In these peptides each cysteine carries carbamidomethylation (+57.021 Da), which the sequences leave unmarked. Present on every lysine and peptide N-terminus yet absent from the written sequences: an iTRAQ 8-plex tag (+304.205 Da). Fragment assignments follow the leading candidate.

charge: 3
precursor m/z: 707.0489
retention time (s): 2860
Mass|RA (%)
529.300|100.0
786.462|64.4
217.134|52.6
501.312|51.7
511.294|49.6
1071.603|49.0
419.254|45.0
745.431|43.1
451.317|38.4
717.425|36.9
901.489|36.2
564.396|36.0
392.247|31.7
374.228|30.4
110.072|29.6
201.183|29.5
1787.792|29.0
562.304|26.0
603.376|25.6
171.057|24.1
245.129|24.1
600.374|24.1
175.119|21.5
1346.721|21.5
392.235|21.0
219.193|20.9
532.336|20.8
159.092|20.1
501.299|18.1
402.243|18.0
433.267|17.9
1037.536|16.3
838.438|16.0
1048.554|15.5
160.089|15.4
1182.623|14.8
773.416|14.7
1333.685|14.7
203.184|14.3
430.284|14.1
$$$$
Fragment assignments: y1 (175.119), y4 (430.284), y5 (501.312), y6 (600.374), y7 (786.462), y8 (901.489), y10 (1071.603), y12 (1346.721), b1 (392.247), b2 (529.300), b4 (773.416), b6 (1048.554), b9 (1333.685), y11-NH3 (1182.623), b2-H2O (511.294), a4 (745.431), int. PF-CO (217.134), int. PF (245.129), imm. H (110.072), imm. W (159.092)
Hits:
1. SHPFFQGLDWVALAAR	confident
Modifications: only the fixed ones
Elemental formula: C93[13C]7H147N26[15N]O24
Monoisotopic mass: 2118.1317 Da
Precursor error: -3.2 ppm
Backbone bonds with an ion: 10 of 15
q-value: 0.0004
Species: Mus musculus
Order taken from the database: P3-F4, F5-Q6, G7-L8, L13-A15

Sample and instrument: The biological source of the sample is Mus musculus. Conditions of this sample: material: cultured fibroblast cells; time: 24 h treatment; medium: DMEM with 10% fetal bovine serum; mixed in run: normal NIH-3T3 and Ras-transformed NIH-3T3 cells treated with vehicle (DMSO), geldanamycin, PU-H71 or pochoxime A. Enzyme: trypsin. The measurements were made on TripleTOF 5600.